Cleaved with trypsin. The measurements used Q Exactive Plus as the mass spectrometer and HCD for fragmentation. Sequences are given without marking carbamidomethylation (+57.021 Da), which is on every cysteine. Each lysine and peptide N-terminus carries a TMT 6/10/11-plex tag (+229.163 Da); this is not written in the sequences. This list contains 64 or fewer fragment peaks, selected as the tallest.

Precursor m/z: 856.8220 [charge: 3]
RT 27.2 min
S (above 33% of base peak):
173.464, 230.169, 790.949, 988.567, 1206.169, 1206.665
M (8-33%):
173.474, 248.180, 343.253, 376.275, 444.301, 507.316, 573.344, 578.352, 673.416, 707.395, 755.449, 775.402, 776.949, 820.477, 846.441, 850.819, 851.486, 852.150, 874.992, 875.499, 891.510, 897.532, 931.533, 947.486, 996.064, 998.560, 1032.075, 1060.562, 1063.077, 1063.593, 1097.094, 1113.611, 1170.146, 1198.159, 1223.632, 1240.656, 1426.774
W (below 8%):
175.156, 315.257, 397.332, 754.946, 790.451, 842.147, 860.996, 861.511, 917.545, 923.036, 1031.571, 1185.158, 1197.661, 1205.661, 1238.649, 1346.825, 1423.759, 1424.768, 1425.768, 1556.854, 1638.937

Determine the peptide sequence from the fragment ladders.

With m/z 856.8220 and charge 3+, the precursor has a neutral mass of 2567.444 Da.

y series, C-terminal end first, starting from the mass of water plus a proton (19.018):
y1 376.275: +357.257 = K(+229.16)
y2 507.316: +131.041 = M
y3 578.352: +71.036 = A
y4 707.395: +129.043 = E
y5 820.477: +113.082 = L/I
y6 891.510: +71.033 = A
y7 988.567: +97.057 = P
Final y -> MH+: 1579.88 = a gap of unknown composition

b fragments, read from the N-terminus, starting with one proton (1.007):
b1 343.253: +342.246 = L/I with the terminal +229.16
b2 444.301: +101.048 = T
b3 573.344: +129.043 = E
b5 775.402: +202.058 = a gap that could be A + M, or D + S
b6 846.441: +71.039 = A
b7 947.486: +101.045 = T
b8 1060.562: +113.076 = L/I
b9 1223.632: +163.070 = Y

Joining the ladders at b 1223.632 and y 988.567: 357.26 = K(+229.16)

Putting the steps together: LTE[202.058]ATLYKPALEAMK. This is not a full sequence. L = Leu or Ile.

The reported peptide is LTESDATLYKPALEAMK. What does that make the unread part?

202.058 Da is SD, whose residues add up to 202.059.
The peptide's calculated mass is 2567.449 Da.

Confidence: 99%
Ions assigned: 376.28: y1 | 507.32: y2 | 578.35: y3 | 707.40: y4 | 820.48: y5 | 891.51: y6 | 988.57: y7 | 673.42: y8++ | 754.95: y9++ | 897.53: y12++ | 998.56: y14++ | 1063.08: y15++ | 1113.61: y16++ | 343.25: b1 | 444.30: b2 | 573.34: b3 | 775.40: b5 | 846.44: b6 | 947.49: b7 | 1060.56: b8 | 1223.63: b9 | 790.95: b10++ | 874.99: b12++ | 931.53: b13++ | 996.06: b14++ | 1031.57: b15++ | 1097.09: b16++ | 315.26: a1 | 850.82: prec-H2O+++ | 230.17: tag ion | 875.50: b12++ 13C | 1032.08: b15++ 13C